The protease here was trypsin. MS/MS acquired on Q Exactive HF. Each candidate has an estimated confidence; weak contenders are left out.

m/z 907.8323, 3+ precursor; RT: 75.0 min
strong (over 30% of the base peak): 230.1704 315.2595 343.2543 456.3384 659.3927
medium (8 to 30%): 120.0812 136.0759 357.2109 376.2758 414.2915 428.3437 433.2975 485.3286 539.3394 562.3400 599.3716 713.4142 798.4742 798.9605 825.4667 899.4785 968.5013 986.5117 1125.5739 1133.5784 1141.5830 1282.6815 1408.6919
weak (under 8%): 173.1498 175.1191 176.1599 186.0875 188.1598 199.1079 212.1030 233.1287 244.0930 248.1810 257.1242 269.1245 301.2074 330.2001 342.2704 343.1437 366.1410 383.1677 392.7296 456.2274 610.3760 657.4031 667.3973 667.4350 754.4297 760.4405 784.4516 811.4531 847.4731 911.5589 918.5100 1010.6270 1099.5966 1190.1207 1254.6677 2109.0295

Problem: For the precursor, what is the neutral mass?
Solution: Subtract 1.00728 from the m/z and multiply the result by 3: 2720.475 Da.

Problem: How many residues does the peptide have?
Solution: The peptide has 21 residues.

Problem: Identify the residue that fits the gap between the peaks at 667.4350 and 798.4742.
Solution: The gap is 131.0392, which matches methionine (M), residue mass 131.0405.

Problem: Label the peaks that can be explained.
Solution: 376.2758 -> y1 +K[+229.1629], 539.3394 -> y2 +Y, 610.3760 -> y3 +A, 667.3973 -> y4 +G, 754.4297 -> y5 +S, 825.4667 -> y6 +A, 1125.5739 -> y9 +GNE, 1408.6919 -> y12 +PAD, 1133.5784 -> y19++, 1190.1207 -> y20++ +I, 343.2543 -> b1 +[+229.1629]-I, 456.3384 -> b2 +I, 667.4350 -> b4 +PN, 798.4742 -> b5 +M, 911.5589 -> b6 +L, 1010.6270 -> b7 +V, 657.4031 -> b9++ +FR, 798.9605 -> b12++ +PAD, 315.2595 -> a1, 428.3437 -> a2, 212.1030 -> PN internal, 244.0930 -> NE internal, 343.1437 -> PNM internal, 456.2274 -> IPNM internal, 120.0812 -> immonium F, 136.0759 -> immonium Y, 230.1704 -> cleaved tag

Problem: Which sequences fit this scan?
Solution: [+229.1629]-IIPNMLVFRPADGNEASGAYK[+229.1629], high